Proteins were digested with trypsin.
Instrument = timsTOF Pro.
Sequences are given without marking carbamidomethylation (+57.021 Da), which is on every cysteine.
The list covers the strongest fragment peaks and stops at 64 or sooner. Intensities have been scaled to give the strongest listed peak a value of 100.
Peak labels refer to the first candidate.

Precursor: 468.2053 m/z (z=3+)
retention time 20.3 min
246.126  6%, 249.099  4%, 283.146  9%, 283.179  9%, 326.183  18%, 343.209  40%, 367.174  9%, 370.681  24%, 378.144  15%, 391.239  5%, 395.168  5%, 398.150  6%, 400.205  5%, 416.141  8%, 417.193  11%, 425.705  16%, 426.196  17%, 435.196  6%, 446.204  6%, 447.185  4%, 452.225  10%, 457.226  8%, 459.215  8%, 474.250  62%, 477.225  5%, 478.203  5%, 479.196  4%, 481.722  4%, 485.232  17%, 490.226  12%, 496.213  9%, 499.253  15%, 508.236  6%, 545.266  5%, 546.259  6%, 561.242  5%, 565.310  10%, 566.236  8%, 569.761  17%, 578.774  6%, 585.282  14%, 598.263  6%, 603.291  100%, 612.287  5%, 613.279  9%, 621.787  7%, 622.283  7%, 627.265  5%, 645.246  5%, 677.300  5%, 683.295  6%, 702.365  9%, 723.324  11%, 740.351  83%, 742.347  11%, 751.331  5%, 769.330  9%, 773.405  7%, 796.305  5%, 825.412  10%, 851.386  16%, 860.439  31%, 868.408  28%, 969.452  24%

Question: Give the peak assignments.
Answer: 343.209 is y3+, 474.250 is y4+, 603.291 is y5+, 740.351 is y6+, 370.681 is y6++, 868.408 is y7+, 969.452 is y8+, 485.232 is y8++, 621.787 is y10++, 326.183 is y3-NH3+, 457.226 is y4-NH3+, 585.282 is y5-H2O+, 723.324 is y6-NH3+, 851.386 is y7-NH3+, 425.705 is y7-H2O++, 426.196 is y7-NH3++, 569.761 is y9-NH3++, 613.279 is y10-NH3++, 416.141 is b3-H2O+, 645.246 is b5-H2O+, 367.174 is int. TQH, 395.168 is int. QHE, 398.150 is int. HEM, 496.213 is int. TQHE, 622.283 is y10++ M+1

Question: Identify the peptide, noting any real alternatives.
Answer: CSWTQHEMPAR
P(correct): 99%